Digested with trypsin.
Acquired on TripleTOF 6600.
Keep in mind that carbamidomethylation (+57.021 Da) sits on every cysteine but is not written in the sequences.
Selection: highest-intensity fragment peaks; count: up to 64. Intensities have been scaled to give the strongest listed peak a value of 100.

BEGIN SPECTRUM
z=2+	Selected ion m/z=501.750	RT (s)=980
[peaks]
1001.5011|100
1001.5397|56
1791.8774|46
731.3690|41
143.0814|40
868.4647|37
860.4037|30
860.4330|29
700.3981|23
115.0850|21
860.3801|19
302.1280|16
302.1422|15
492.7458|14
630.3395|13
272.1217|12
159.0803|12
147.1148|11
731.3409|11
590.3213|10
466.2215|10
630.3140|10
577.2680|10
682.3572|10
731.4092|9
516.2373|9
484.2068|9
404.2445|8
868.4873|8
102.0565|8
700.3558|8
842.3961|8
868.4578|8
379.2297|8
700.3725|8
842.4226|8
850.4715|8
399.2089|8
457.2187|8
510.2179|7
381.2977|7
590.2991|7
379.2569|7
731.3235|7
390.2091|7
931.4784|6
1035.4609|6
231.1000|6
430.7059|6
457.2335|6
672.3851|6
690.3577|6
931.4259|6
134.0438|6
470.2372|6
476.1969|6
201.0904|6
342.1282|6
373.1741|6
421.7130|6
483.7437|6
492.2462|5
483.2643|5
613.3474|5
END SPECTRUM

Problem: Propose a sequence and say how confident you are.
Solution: AAETEPAWK
Certainty: 95%

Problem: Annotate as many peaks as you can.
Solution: 115.0850 = a2, 143.0814 = b2, 147.1148 = y1, 272.1217 = b3, 373.1741 = b4, 421.7130 = y7-H2O++, 430.7059 = y7++, 457.2187 = y8-H2O++, 466.2215 = y8++, 483.2643 = y4-H2O, 484.2068 = b5-H2O, 492.7458 = precursor-H2O++, 630.3140 = y5, 731.3690 = y6, 842.3961 = y7-H2O, 860.4037 = y7, 931.4259 = y8

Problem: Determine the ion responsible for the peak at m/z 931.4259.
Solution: The ion y8 accounts for m/z 931.4259: the last 8 residues (AETEPAWK), charge 1+.

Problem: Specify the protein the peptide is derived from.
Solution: Gelsolin-like domain-containing protein (T265_06747, A0A074ZJD6), residues 26 to 34; it is shared, with other genes numbering 1.